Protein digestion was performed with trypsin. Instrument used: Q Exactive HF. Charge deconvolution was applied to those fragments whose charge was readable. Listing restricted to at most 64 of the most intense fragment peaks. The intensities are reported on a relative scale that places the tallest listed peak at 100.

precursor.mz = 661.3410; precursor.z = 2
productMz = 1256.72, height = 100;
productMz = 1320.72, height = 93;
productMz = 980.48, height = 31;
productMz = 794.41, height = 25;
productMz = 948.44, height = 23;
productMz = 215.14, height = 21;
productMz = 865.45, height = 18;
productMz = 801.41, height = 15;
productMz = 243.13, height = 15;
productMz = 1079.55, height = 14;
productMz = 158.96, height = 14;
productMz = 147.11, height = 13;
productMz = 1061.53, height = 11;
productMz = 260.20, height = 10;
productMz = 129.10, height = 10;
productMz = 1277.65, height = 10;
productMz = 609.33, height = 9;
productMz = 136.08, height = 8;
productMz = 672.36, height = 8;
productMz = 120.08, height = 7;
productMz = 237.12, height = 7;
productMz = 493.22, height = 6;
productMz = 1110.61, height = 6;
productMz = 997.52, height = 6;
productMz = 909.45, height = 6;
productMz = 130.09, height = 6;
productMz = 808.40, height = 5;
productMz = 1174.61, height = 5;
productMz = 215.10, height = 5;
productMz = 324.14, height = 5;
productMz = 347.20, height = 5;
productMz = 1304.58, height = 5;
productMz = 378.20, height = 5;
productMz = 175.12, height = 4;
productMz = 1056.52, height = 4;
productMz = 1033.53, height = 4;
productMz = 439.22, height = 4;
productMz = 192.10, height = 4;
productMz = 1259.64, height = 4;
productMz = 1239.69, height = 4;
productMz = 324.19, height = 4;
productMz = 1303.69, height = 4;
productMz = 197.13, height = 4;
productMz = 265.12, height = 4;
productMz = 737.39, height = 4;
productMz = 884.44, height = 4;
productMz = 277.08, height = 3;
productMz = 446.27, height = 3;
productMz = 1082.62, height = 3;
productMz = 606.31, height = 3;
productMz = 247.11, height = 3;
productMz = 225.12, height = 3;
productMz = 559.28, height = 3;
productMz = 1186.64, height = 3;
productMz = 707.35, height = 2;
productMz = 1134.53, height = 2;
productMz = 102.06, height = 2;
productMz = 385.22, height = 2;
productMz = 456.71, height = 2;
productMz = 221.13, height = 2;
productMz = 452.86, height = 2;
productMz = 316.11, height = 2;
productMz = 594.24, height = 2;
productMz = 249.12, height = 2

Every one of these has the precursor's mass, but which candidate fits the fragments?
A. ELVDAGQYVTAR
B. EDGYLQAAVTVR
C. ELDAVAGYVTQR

Answer: A
Matched b and y ions: 10 for A, 1 for B and 4 for C.

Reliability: very strong, 99%
Peaks accounted for: a1 = 102.06, imm(Y) = 136.08, y1 = 175.12, a2 = 215.14, b2-H2O = 225.12, b2 = 243.13, b3-H2O = 324.19, y3 = 347.20, b4-H2O = 439.22, y4 = 446.27, y5 = 609.33, y6 = 737.39, y7 = 794.41, y8 = 865.45, y9 = 980.48, y10-H2O = 1061.53, y10 = 1079.55, y11-H2O = 1174.61